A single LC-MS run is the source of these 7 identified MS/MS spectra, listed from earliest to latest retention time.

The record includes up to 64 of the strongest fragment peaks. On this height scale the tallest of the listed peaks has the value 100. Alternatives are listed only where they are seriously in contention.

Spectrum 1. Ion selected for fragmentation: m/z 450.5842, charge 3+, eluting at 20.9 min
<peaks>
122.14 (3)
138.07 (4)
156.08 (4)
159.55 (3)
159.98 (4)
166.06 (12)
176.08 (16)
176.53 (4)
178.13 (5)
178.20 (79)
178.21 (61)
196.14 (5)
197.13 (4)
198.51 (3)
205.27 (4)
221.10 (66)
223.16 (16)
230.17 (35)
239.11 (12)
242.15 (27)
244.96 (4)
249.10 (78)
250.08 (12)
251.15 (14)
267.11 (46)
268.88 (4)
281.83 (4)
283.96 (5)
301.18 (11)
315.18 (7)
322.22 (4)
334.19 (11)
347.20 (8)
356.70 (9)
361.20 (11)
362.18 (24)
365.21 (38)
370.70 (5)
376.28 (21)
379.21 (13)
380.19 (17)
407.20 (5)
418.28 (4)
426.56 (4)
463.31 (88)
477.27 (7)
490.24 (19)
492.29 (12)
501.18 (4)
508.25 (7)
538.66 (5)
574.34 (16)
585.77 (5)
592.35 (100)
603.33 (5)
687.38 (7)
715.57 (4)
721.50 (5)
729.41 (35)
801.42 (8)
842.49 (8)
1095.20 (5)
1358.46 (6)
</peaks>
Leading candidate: EHIQLHESK[TMT6plex] - 0.99
Calculated monoisotopic mass: 1348.7302 Da
From protein: Glycogen debranching enzyme (Agl, F8VPN4)
Observed mass: 1348.731 Da
Stretches of unproven order: E1-H2
What each peak is:
<peaks>
122.14 (3) (n/a)
138.07 (4) (n/a)
156.08 (4) (n/a)
159.55 (3) (n/a)
159.98 (4) (n/a)
166.06 (12) (n/a)
176.08 (16) (n/a)
176.53 (4) (n/a)
178.13 (5) (n/a)
178.20 (79) (n/a)
178.21 (61) (n/a)
196.14 (5) (n/a)
197.13 (4) (n/a)
198.51 (3) (n/a)
205.27 (4) (n/a)
221.10 (66) (n/a)
223.16 (16) (y2-H2O^2+)
230.17 (35) (tag ion)
239.11 (12) (a2)
242.15 (27) (IQ internal)
244.96 (4) (n/a)
249.10 (78) (b2-H2O)
250.08 (12) (n/a)
251.15 (14) (HI internal)
267.11 (46) (b2)
268.88 (4) (n/a)
281.83 (4) (n/a)
283.96 (5) (n/a)
301.18 (11) (n/a)
315.18 (7) (n/a)
322.22 (4) (n/a)
334.19 (11) (n/a)
347.20 (8) (n/a)
356.70 (9) (y4-NH3^2+)
361.20 (11) (n/a)
362.18 (24) (b3-H2O)
365.21 (38) (y4^2+)
370.70 (5) (b6-H2O^2+)
376.28 (21) (y1)
379.21 (13) (HIQ internal)
380.19 (17) (b3)
407.20 (5) (n/a)
418.28 (4) (n/a)
426.56 (4) (n/a)
463.31 (88) (y2)
477.27 (7) (y6-NH3^2+)
490.24 (19) (b4-H2O)
492.29 (12) (HIQL internal)
501.18 (4) (n/a)
508.25 (7) (b4)
538.66 (5) (n/a)
574.34 (16) (y3-H2O)
585.77 (5) (n/a)
592.35 (100) (y3)
603.33 (5) (b5-H2O)
687.38 (7) (n/a)
715.57 (4) (n/a)
721.50 (5) (n/a)
729.41 (35) (y4)
801.42 (8) (n/a)
842.49 (8) (y5)
1095.20 (5) (n/a)
1358.46 (6) (n/a)
</peaks>

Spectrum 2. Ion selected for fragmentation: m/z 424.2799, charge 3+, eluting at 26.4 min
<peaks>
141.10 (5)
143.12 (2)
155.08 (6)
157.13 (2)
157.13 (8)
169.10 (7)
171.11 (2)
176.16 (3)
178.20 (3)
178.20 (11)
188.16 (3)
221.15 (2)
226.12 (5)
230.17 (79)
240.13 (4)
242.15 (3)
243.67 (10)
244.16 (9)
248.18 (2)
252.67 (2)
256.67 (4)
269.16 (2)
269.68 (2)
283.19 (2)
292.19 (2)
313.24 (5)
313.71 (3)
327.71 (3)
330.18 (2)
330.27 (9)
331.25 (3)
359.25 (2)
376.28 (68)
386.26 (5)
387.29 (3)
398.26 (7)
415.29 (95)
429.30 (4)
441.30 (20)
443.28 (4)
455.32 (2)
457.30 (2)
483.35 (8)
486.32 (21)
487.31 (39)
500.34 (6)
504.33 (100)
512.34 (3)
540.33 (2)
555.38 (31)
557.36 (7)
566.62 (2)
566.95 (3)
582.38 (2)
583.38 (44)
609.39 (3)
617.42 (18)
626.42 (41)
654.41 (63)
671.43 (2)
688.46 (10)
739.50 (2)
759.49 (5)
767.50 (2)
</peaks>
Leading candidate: K[TMT6plex]GPAAIQK[TMT6plex] - 0.85
Calculated monoisotopic mass: 1269.8175 Da
From protein: Keratin, type I cytoskeletal 9 (KRT9, P35527)
Observed mass: 1269.818 Da
Stretches of unproven order: K1-G2
What each peak is:
<peaks>
141.10 (5) (PA-CO internal)
143.12 (2) (n/a)
155.08 (6) (GP internal)
157.13 (2) (n/a)
157.13 (8) (n/a)
169.10 (7) (PA internal)
171.11 (2) (n/a)
176.16 (3) (n/a)
178.20 (3) (n/a)
178.20 (11) (n/a)
188.16 (3) (n/a)
221.15 (2) (n/a)
226.12 (5) (GPA internal)
230.17 (79) (tag ion)
240.13 (4) (PAA internal)
242.15 (3) (IQ internal)
243.67 (10) (n/a)
244.16 (9) (y2-NH3^2+)
248.18 (2) (n/a)
252.67 (2) (y2^2+)
256.67 (4) (b3^2+)
269.16 (2) (n/a)
269.68 (2) (n/a)
283.19 (2) (b4-H2O^2+)
292.19 (2) (b4^2+)
313.24 (5) (n/a)
313.71 (3) (n/a)
327.71 (3) (b5^2+)
330.18 (2) (n/a)
330.27 (9) (a1)
331.25 (3) (n/a)
359.25 (2) (y1-NH3)
376.28 (68) (y1)
386.26 (5) (n/a)
387.29 (3) (a2)
398.26 (7) (b2-NH3)
415.29 (95) (b2)
429.30 (4) (n/a)
441.30 (20) (n/a)
443.28 (4) (n/a)
455.32 (2) (n/a)
457.30 (2) (n/a)
483.35 (8) (n/a)
486.32 (21) (y2-H2O)
487.31 (39) (y2-NH3)
500.34 (6) (n/a)
504.33 (100) (y2)
512.34 (3) (b3)
540.33 (2) (n/a)
555.38 (31) (a4)
557.36 (7) (n/a)
566.62 (2) (n/a)
566.95 (3) (n/a)
582.38 (2) (n/a)
583.38 (44) (b4)
609.39 (3) (n/a)
617.42 (18) (y3)
626.42 (41) (a5)
654.41 (63) (b5)
671.43 (2) (y4-NH3)
688.46 (10) (y4)
739.50 (2) (a6)
759.49 (5) (y5)
767.50 (2) (b6)
</peaks>

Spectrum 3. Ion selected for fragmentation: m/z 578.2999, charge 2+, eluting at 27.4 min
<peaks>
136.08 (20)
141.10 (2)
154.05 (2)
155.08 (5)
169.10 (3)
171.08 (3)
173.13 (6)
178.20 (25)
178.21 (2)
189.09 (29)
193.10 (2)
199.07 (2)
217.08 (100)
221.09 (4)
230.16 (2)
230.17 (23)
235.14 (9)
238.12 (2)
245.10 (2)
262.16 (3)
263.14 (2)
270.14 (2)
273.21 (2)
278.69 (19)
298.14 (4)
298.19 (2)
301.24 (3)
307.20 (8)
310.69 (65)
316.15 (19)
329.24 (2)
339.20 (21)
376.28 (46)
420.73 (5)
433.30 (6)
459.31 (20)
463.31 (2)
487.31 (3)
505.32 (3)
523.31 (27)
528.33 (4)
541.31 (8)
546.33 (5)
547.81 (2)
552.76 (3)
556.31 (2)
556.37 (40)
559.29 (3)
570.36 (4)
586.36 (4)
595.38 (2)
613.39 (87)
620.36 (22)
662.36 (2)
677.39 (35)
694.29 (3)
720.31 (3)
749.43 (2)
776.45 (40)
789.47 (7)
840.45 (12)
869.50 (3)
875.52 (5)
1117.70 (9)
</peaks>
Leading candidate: SEVYGPM[Oxidation]K[TMT6plex] - 0.99
Calculated monoisotopic mass: 1154.5845 Da
From protein: Aminopeptidase N (Anpep, P97449)
Observed mass: 1154.585 Da
Stretches of unproven order: S1-E2
What each peak is:
<peaks>
136.08 (20) (Y immonium)
141.10 (2) (n/a)
154.05 (2) (n/a)
155.08 (5) (GP internal)
169.10 (3) (n/a)
171.08 (3) (n/a)
173.13 (6) (n/a)
178.20 (25) (n/a)
178.21 (2) (n/a)
189.09 (29) (a2)
193.10 (2) (YG-CO internal)
199.07 (2) (b2-H2O)
217.08 (100) (b2)
221.09 (4) (YG internal)
230.16 (2) (n/a)
230.17 (23) (tag ion)
235.14 (9) (VY-CO internal)
238.12 (2) (n/a)
245.10 (2) (PM[Oxidation] internal)
262.16 (3) (n/a)
263.14 (2) (VY internal)
270.14 (2) (n/a)
273.21 (2) (n/a)
278.69 (19) (n/a)
298.14 (4) (b3-H2O)
298.19 (2) (n/a)
301.24 (3) (n/a)
307.20 (8) (y4-CH4SO^2+)
310.69 (65) (n/a)
316.15 (19) (b3)
329.24 (2) (n/a)
339.20 (21) (y4^2+)
376.28 (46) (y1)
420.73 (5) (y5^2+)
433.30 (6) (n/a)
459.31 (20) (y2-CH4SO)
463.31 (2) (n/a)
487.31 (3) (n/a)
505.32 (3) (n/a)
523.31 (27) (y2)
528.33 (4) (n/a)
541.31 (8) (n/a)
546.33 (5) (n/a)
547.81 (2) (n/a)
552.76 (3) (n/a)
556.31 (2) (n/a)
556.37 (40) (y3-CH4SO)
559.29 (3) (n/a)
570.36 (4) (n/a)
586.36 (4) (n/a)
595.38 (2) (n/a)
613.39 (87) (y4-CH4SO)
620.36 (22) (y3)
662.36 (2) (n/a)
677.39 (35) (y4)
694.29 (3) (n/a)
720.31 (3) (n/a)
749.43 (2) (n/a)
776.45 (40) (y5-CH4SO)
789.47 (7) (n/a)
840.45 (12) (y5)
869.50 (3) (n/a)
875.52 (5) (y6-CH4SO)
1117.70 (9) (n/a)
</peaks>

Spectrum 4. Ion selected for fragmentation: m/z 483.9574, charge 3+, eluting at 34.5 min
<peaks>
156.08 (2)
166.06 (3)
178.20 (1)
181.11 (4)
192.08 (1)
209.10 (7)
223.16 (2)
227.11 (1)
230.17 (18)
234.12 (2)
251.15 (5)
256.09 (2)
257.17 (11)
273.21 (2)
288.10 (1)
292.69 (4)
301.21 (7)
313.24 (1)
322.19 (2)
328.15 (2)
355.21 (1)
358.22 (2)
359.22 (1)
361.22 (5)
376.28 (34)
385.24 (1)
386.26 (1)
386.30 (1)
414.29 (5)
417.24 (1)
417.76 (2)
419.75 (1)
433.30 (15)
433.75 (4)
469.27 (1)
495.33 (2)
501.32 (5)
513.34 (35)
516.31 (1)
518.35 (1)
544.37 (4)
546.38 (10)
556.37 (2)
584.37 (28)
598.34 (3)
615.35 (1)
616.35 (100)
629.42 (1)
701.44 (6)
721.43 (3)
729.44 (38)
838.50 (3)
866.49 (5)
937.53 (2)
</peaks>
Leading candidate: [TMT6plex]-ALSDLHAHK[TMT6plex] - 0.99
Calculated monoisotopic mass: 1448.8505 Da
Observed mass: 1448.850 Da
Termini: one end was not made by the enzyme
Stretches of unproven order: none
What each peak is:
<peaks>
156.08 (2) (n/a)
166.06 (3) (n/a)
178.20 (1) (n/a)
181.11 (4) (HA-CO internal)
192.08 (1) (n/a)
209.10 (7) (HA internal)
223.16 (2) (LH-CO internal)
227.11 (1) (n/a)
230.17 (18) (tag ion)
234.12 (2) (n/a)
251.15 (5) (LH internal)
256.09 (2) (n/a)
257.17 (11) (y2^2+)
273.21 (2) (a1)
288.10 (1) (n/a)
292.69 (4) (y3^2+)
301.21 (7) (b1)
313.24 (1) (n/a)
322.19 (2) (LHA internal)
328.15 (2) (n/a)
355.21 (1) (n/a)
358.22 (2) (n/a)
359.22 (1) (n/a)
361.22 (5) (y4^2+)
376.28 (34) (y1)
385.24 (1) (n/a)
386.26 (1) (n/a)
386.30 (1) (a2)
414.29 (5) (b2)
417.24 (1) (n/a)
417.76 (2) (y5^2+)
419.75 (1) (n/a)
433.30 (15) (n/a)
433.75 (4) (b6^2+)
469.27 (1) (b7^2+)
495.33 (2) (y2-H2O)
501.32 (5) (b3)
513.34 (35) (y2)
516.31 (1) (n/a)
518.35 (1) (n/a)
544.37 (4) (n/a)
546.38 (10) (n/a)
556.37 (2) (n/a)
584.37 (28) (y3)
598.34 (3) (b4-H2O)
615.35 (1) (n/a)
616.35 (100) (b4)
629.42 (1) (n/a)
701.44 (6) (a5)
721.43 (3) (y4)
729.44 (38) (b5)
838.50 (3) (a6)
866.49 (5) (b6)
937.53 (2) (b7)
</peaks>

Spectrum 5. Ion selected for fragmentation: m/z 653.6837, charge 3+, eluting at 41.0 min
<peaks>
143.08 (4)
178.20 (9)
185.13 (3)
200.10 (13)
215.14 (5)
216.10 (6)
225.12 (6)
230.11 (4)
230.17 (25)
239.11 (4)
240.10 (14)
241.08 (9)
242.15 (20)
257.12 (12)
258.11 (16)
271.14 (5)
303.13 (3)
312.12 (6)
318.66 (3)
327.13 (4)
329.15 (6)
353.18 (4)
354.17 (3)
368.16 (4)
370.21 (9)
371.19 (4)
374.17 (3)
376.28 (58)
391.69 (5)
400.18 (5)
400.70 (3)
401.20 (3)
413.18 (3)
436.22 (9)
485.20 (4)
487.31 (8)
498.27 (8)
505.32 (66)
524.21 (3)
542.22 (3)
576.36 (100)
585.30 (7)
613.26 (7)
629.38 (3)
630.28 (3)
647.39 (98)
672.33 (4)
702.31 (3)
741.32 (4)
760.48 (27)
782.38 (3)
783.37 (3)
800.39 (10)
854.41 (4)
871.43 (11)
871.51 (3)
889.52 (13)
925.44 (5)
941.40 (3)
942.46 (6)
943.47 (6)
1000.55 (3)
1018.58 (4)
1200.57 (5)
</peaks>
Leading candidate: LQQQSSQAAQELAAEK[TMT6plex] - 0.99
Calculated monoisotopic mass: 1958.0272 Da
From protein: Early endosome antigen 1 (Eea1, Q8BL66)
Observed mass: 1958.029 Da
Stretches of unproven order: L1-Q2
What each peak is:
<peaks>
143.08 (4) (AA internal)
178.20 (9) (n/a)
185.13 (3) (LA internal)
200.10 (13) (QA internal)
215.14 (5) (n/a)
216.10 (6) (QS internal)
225.12 (6) (b2-NH3)
230.11 (4) (QE-CO internal)
230.17 (25) (tag ion)
239.11 (4) (n/a)
240.10 (14) (QE-H2O internal)
241.08 (9) (n/a)
242.15 (20) (b2)
257.12 (12) (QQ internal)
258.11 (16) (QE internal)
271.14 (5) (QAA internal)
303.13 (3) (QSS internal)
312.12 (6) (n/a)
318.66 (3) (n/a)
327.13 (4) (n/a)
329.15 (6) (AQE internal)
353.18 (4) (b3-NH3)
354.17 (3) (n/a)
368.16 (4) (n/a)
370.21 (9) (b3)
371.19 (4) (QEL internal)
374.17 (3) (SSQA internal)
376.28 (58) (y1)
391.69 (5) (n/a)
400.18 (5) (AAQE internal)
400.70 (3) (n/a)
401.20 (3) (n/a)
413.18 (3) (n/a)
436.22 (9) (n/a)
485.20 (4) (n/a)
487.31 (8) (y2-H2O)
498.27 (8) (b4)
505.32 (66) (y2)
524.21 (3) (n/a)
542.22 (3) (n/a)
576.36 (100) (y3)
585.30 (7) (b5)
613.26 (7) (n/a)
629.38 (3) (y4-H2O)
630.28 (3) (n/a)
647.39 (98) (y4)
672.33 (4) (b6)
702.31 (3) (n/a)
741.32 (4) (n/a)
760.48 (27) (y5)
782.38 (3) (b7-H2O)
783.37 (3) (n/a)
800.39 (10) (b7)
854.41 (4) (n/a)
871.43 (11) (b8)
871.51 (3) (y6-H2O)
889.52 (13) (y6)
925.44 (5) (b9-NH3)
941.40 (3) (n/a)
942.46 (6) (b9)
943.47 (6) (b9 isotope)
1000.55 (3) (y7-NH3)
1018.58 (4) (n/a)
1200.57 (5) (n/a)
</peaks>

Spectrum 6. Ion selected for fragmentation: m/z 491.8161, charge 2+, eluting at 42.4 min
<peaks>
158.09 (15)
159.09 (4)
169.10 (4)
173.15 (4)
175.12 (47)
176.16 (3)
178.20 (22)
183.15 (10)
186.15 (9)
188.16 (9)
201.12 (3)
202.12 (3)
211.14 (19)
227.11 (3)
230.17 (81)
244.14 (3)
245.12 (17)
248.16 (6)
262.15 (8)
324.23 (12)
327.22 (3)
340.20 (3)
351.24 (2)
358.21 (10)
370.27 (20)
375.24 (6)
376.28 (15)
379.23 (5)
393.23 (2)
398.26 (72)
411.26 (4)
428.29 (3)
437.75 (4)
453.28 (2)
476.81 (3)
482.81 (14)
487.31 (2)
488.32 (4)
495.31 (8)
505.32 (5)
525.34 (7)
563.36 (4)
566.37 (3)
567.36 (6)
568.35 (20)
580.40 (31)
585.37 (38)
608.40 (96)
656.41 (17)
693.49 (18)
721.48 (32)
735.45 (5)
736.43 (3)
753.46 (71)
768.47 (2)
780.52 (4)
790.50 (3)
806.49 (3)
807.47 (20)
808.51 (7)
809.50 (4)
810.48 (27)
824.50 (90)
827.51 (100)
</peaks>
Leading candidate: [TMT6plex]-PAPLLSR - 0.99
Calculated monoisotopic mass: 981.6174 Da
Observed mass: 981.618 Da
Stretches of unproven order: none
What each peak is:
<peaks>
158.09 (15) (y1-NH3)
159.09 (4) (n/a)
169.10 (4) (AP internal)
173.15 (4) (n/a)
175.12 (47) (y1)
176.16 (3) (n/a)
178.20 (22) (n/a)
183.15 (10) (PL-CO internal)
186.15 (9) (n/a)
188.16 (9) (n/a)
201.12 (3) (LS internal)
202.12 (3) (n/a)
211.14 (19) (PL internal)
227.11 (3) (n/a)
230.17 (81) (tag ion)
244.14 (3) (y2-H2O)
245.12 (17) (y2-NH3)
248.16 (6) (n/a)
262.15 (8) (y2)
324.23 (12) (PLL internal)
327.22 (3) (b1)
340.20 (3) (n/a)
351.24 (2) (n/a)
358.21 (10) (y3-NH3)
370.27 (20) (a2)
375.24 (6) (y3)
376.28 (15) (n/a)
379.23 (5) (n/a)
393.23 (2) (n/a)
398.26 (72) (b2)
411.26 (4) (PLLS internal)
428.29 (3) (n/a)
437.75 (4) (n/a)
453.28 (2) (n/a)
476.81 (3) (n/a)
482.81 (14) (prec-H2O^2+)
487.31 (2) (n/a)
488.32 (4) (y4)
495.31 (8) (b3)
505.32 (5) (n/a)
525.34 (7) (n/a)
563.36 (4) (n/a)
566.37 (3) (n/a)
567.36 (6) (y5-H2O)
568.35 (20) (y5-NH3)
580.40 (31) (a4)
585.37 (38) (y5)
608.40 (96) (b4)
656.41 (17) (y6)
693.49 (18) (a5)
721.48 (32) (b5)
735.45 (5) (n/a)
736.43 (3) (n/a)
753.46 (71) (n/a)
768.47 (2) (n/a)
780.52 (4) (a6)
790.50 (3) (b6-H2O)
806.49 (3) (n/a)
807.47 (20) (n/a)
808.51 (7) (b6)
809.50 (4) (n/a)
810.48 (27) (n/a)
824.50 (90) (n/a)
827.51 (100) (n/a)
</peaks>

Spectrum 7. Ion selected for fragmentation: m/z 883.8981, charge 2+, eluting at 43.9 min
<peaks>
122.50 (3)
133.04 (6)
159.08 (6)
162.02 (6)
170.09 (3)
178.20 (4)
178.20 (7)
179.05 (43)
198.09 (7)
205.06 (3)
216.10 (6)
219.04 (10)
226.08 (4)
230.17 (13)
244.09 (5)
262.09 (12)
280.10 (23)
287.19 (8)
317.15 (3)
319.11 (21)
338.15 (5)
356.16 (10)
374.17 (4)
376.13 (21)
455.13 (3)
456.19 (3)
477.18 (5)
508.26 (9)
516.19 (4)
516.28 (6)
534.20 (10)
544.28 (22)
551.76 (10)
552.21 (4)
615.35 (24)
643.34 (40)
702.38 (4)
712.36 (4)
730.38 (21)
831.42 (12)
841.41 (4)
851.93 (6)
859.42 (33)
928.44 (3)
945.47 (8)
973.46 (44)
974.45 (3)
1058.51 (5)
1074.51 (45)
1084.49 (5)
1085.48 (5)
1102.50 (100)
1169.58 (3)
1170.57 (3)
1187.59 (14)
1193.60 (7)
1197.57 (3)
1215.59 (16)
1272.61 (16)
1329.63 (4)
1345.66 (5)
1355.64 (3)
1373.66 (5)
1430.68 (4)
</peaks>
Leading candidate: [TMT6plex]-GPC[Carbamidomethyl]VSENEIGTGGTC[Carbamidomethyl] - 0.99
Calculated monoisotopic mass: 1765.7814 Da
From protein: Protein transport protein Sec23A (Sec23a, Q01405)
Observed mass: 1765.782 Da
Termini: one end was not made by the enzyme
Stretches of unproven order: P2-C3
What each peak is:
<peaks>
122.50 (3) (n/a)
133.04 (6) (C(cam) immonium)
159.08 (6) (GT internal)
162.02 (6) (n/a)
170.09 (3) (n/a)
178.20 (4) (n/a)
178.20 (7) (n/a)
179.05 (43) (y1)
198.09 (7) (GTG-H2O internal)
205.06 (3) (n/a)
216.10 (6) (GTG internal)
219.04 (10) (n/a)
226.08 (4) (EN-H2O internal)
230.17 (13) (tag ion)
244.09 (5) (EN internal)
262.09 (12) (y2-H2O)
280.10 (23) (y2)
287.19 (8) (b1)
317.15 (3) (TGGT internal)
319.11 (21) (y3-H2O)
338.15 (5) (n/a)
356.16 (10) (n/a)
374.17 (4) (n/a)
376.13 (21) (y4-H2O)
455.13 (3) (n/a)
456.19 (3) (n/a)
477.18 (5) (y5-H2O)
508.26 (9) (n/a)
516.19 (4) (n/a)
516.28 (6) (a3)
534.20 (10) (y6-H2O)
544.28 (22) (b3)
551.76 (10) (n/a)
552.21 (4) (y6)
615.35 (24) (a4)
643.34 (40) (b4)
702.38 (4) (a5)
712.36 (4) (b5-H2O)
730.38 (21) (b5)
831.42 (12) (a6)
841.41 (4) (b6-H2O)
851.93 (6) (n/a)
859.42 (33) (b6)
928.44 (3) (n/a)
945.47 (8) (a7)
973.46 (44) (b7)
974.45 (3) (n/a)
1058.51 (5) (n/a)
1074.51 (45) (a8)
1084.49 (5) (b8-H2O)
1085.48 (5) (b8-NH3)
1102.50 (100) (b8)
1169.58 (3) (n/a)
1170.57 (3) (n/a)
1187.59 (14) (a9)
1193.60 (7) (n/a)
1197.57 (3) (b9-H2O)
1215.59 (16) (b9)
1272.61 (16) (b10)
1329.63 (4) (n/a)
1345.66 (5) (a11)
1355.64 (3) (b11-H2O)
1373.66 (5) (b11)
1430.68 (4) (b12)
</peaks>

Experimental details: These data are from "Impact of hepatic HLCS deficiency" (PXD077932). Sample: Mus musculus. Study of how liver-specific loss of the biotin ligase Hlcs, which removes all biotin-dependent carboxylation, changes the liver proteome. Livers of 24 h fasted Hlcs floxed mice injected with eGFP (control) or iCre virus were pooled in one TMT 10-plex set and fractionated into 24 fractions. Conditions of this sample: run type: fraction series; material: liver; genotype: Hlcs floxed; time: 24 h fasted; tmt mix: eGFP-injected control and iCre-injected Hlcs liver knockout; fraction: 6. Protease: trypsin. The spectra come from Orbitrap Fusion Lumos, and fragmentation was by HCD.